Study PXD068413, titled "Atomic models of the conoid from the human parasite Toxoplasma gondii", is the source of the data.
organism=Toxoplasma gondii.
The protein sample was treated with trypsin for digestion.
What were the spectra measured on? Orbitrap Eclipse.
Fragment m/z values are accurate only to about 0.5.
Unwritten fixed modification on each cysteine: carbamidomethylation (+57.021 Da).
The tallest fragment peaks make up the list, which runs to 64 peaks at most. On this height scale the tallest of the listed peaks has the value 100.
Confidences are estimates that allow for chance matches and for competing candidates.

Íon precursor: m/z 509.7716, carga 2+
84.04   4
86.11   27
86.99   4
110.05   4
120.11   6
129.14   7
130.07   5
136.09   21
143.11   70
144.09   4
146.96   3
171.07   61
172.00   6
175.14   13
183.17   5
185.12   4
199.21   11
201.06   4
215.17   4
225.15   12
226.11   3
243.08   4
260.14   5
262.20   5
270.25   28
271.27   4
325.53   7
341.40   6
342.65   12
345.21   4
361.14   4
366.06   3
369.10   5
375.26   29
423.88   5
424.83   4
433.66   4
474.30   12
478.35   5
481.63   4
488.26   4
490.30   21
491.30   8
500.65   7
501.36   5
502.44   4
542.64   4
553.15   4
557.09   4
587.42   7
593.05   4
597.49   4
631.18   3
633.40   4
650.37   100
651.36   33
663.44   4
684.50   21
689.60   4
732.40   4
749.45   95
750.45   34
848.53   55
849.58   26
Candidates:
1) GIVVCDLSR, 0.99
Mods: only the fixed ones
Formula: C42H75N13O14S
Theoretical neutral mass: 1017.5277 Da
Assignments: y1 = 175.14 | y2 = 262.20 | y3 = 375.26 | y4 = 490.30 | y5 = 650.37 | y6 = 749.45 | y7 = 848.53 | b2 = 171.07 | b3 = 270.25 | y5-NH3 = 633.40 | y6-NH3 = 732.40 | a2 = 143.11 | imm. L/I = 86.11 | y4 13C = 491.30 | y5 13C = 651.36 | y6 13C = 750.45 | y7 13C = 849.58